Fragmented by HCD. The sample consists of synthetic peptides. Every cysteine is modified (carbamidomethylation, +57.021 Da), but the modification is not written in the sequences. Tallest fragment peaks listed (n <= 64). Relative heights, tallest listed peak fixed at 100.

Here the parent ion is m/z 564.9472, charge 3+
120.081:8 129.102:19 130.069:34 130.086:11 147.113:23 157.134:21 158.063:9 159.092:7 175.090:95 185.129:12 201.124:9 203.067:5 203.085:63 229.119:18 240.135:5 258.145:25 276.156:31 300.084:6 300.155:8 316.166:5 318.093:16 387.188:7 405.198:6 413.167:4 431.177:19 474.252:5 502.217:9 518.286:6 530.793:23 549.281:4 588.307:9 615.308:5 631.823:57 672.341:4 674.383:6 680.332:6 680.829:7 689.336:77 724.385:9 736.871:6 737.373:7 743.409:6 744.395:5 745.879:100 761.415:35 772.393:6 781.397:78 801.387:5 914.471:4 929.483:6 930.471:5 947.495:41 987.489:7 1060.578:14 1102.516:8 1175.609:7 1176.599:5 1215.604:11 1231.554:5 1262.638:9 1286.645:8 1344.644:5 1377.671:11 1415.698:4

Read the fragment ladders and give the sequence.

The 3+ precursor ion, m/z 564.9472, has neutral mass 1691.820 Da.

The y-ion series, read from the C-terminus, with a start of 19.018 (water plus a proton):
y1 147.113: +128.095 = K
y2 276.156: +129.043 = E
y3 405.198: +129.042 = E
y4 518.286: +113.088 = L/I
y5 674.383: +156.097 = R
y6 761.415: +87.032 = S
y7 947.495: +186.080 = W
y8 1060.578: +113.083 = L/I
y9 1175.609: +115.031 = D
y10 1262.638: +87.029 = S
y11 1377.671: +115.033 = D
The gap from the last y ion to the whole peptide (MH+) is 315.16, which corresponds to an unassigned stretch

The b series is read from the N-terminus and starts from a proton (1.007):
b2 203.085: +202.078 = possibly A + M, or D + S, or T + T
b3 316.166: +113.081 = L/I

Sequence with mass gaps: [202.078 Da]LDSDLWSRLEEK. L stands for leucine or isoleucine, which have the same mass.

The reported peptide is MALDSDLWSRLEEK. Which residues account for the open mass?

202.078: MA, 202.078 by calculation
Calculated mass 1691.819 Da; observed 1691.820 Da.

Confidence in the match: 99%
Labelled peaks:
ion	m/z
y1	147.113
y2	276.156
y3	405.198
y4	518.286
y5	674.383
y6	761.415
y7	947.495
y7++	474.252
y8	1060.578
y8++	530.793
y9	1175.609
y9++	588.307
y10	1262.638
y10++	631.823
y11	1377.671
y11++	689.336
y12++	745.879
y13++	781.397
b2	203.085
b3	316.166
y1-H2O	129.102
y1-NH3	130.086
y2-H2O	258.145
y2-NH3++	130.069
y3-H2O	387.188
y6-H2O	743.409
y6-NH3	744.395
y7-H2O	929.483
y7-NH3	930.471
y11-H2O++	680.332
y11-NH3++	680.829
y12-H2O++	736.871
y13-H2O++	772.393
a2	175.090
int AL-CO	157.134
int AL	185.129
int LD-CO	201.124
int DS	203.067
int LD	229.119
int DSD-H2O	300.084
int ALD	300.155
int DSD	318.093
int LDSD	431.177
imm(W)	159.092
y12-H2O++ 13C	737.373